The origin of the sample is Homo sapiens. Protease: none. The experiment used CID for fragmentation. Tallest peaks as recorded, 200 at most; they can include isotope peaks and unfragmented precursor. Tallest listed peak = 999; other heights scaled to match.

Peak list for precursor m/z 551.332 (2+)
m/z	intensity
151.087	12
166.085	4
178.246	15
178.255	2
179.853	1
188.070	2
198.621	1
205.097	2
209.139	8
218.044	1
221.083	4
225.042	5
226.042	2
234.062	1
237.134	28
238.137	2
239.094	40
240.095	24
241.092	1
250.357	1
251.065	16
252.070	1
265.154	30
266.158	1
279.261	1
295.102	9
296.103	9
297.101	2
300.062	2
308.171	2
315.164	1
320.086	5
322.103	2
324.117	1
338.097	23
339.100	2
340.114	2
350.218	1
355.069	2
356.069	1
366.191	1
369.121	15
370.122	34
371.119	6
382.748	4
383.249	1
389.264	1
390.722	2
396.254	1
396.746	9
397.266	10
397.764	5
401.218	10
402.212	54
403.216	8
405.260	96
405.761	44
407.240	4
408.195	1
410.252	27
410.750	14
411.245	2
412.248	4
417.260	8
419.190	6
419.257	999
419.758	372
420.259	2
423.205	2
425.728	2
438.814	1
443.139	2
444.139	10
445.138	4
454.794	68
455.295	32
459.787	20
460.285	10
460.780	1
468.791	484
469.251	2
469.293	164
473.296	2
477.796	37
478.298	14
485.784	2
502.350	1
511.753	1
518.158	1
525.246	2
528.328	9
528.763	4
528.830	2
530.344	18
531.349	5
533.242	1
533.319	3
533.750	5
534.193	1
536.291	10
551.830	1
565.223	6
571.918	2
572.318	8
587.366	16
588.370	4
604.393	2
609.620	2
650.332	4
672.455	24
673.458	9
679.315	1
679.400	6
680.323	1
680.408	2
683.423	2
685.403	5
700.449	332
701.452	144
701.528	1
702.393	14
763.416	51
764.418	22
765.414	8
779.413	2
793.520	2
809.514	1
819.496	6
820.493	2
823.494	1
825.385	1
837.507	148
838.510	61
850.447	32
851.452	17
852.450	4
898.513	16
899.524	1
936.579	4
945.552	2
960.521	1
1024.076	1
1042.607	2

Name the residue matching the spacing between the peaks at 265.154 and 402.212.
Taking the difference yields 137.058, in agreement with histidine (H), residue mass 137.059.

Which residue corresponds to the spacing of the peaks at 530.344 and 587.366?
The separation is 57.022, consistent with glycine (G) at residue mass 57.021.

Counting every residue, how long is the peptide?
The peptide is 9 residues long.

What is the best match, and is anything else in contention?
1. RLFLGIHVF	firm

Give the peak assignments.
y1 (166.085); internal HV-CO (209.139); internal HV (237.134); internal HV M+1 (238.137); y2 (265.154); y2 M+1 (266.158); internal GIH (308.171); internal IHV (350.218); a3 (389.264); y3 (402.212); y3 M+1 (403.216); internal GIHV (407.240); b7-H2O(2+) (410.252); b7-H2O(2+) M+1 (410.750); b3 (417.260); b7(2+) (419.257); b7(2+) M+1 (419.758); b7(2+) M+2 (420.259); b8-H2O(2+) (459.787); b8-H2O(2+) M+1 (460.285); b8(2+) (468.791); b8(2+) M+1 (469.293); a4 (502.350); b4 (530.344); b4 M+1 (531.349); y5 (572.318); b5 (587.366); b5 M+1 (588.370); a6 (672.455); a6 M+1 (673.458); b6-NH3 (683.423); y6 (685.403); b6 (700.449); b6 M+1 (701.452); a7 (809.514); b7-H2O (819.496); b7-H2O M+1 (820.493); b7 (837.507); b7 M+1 (838.510); b8 (936.579); y8 (945.552)

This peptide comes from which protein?
Lipid droplet-regulating VLDL assembly factor AUP1 (AUP1, Q9Y679), residues 42 to 50.

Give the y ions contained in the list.
y1, y2, y3, y5, y6 and y8.